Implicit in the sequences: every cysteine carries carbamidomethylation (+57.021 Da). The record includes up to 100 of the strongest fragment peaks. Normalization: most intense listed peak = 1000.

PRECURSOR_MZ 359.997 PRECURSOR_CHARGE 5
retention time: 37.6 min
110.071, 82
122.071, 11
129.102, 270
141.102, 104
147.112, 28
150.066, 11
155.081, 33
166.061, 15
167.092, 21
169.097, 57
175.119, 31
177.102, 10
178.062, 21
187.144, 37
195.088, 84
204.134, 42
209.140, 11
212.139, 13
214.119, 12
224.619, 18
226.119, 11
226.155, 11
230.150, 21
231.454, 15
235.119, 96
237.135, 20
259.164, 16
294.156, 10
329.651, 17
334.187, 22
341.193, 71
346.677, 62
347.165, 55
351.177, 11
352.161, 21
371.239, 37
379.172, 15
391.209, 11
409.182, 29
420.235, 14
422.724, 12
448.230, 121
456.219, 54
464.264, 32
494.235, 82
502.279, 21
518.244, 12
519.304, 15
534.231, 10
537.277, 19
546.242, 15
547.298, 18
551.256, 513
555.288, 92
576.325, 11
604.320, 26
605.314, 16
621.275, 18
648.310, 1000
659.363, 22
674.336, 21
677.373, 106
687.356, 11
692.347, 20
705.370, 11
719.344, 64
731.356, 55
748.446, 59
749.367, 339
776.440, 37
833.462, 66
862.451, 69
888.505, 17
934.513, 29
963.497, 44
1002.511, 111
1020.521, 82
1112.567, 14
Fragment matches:
* 147.112 = y1
* 204.134 = y2
* 341.193 = y3
* 456.219 = y4
* 555.288 = y5
* 692.347 = y6
* 346.677 = y6++
* 231.454 = y6+++
* 749.367 = y7
* 862.451 = y8
* 963.497 = y9
* 1020.521 = y10
* 230.150 = b2
* 464.264 = b4
* 677.373 = b6
* 776.440 = b7
* 833.462 = b8
* 934.513 = b9
* 129.102 = y1-H2O
* 537.277 = y5-H2O
* 674.336 = y6-H2O
* 731.356 = y7-H2O
* 422.724 = y8-H2O++
* 1002.511 = y10-H2O
* 212.139 = b2-H2O
* 659.363 = b6-H2O
* 748.446 = a7
* 294.156 = internal-GHV
* 334.187 = internal-PHV
* 351.177 = internal-HVN
* 352.161 = internal-HVD
* 409.182 = internal-GHVD
* 448.230 = internal-PHVN
* 547.298 = internal-PHVNV
* 604.320 = internal-PHVNVG
* 110.071 = imm. H
Possible identities:
  TKPHVNVGTIGHVDHGK (very high, 99%)
PTMs: none
Elemental formula: C78H126N26O23
Calculated mass: 1794.9489 Da
Residues the ladder does not order: T1-K2, P3-H4, V5-N6

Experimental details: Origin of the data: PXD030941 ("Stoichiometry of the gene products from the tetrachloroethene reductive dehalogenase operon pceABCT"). Digested with trypsin. Data acquired on Orbitrap Exploris 480.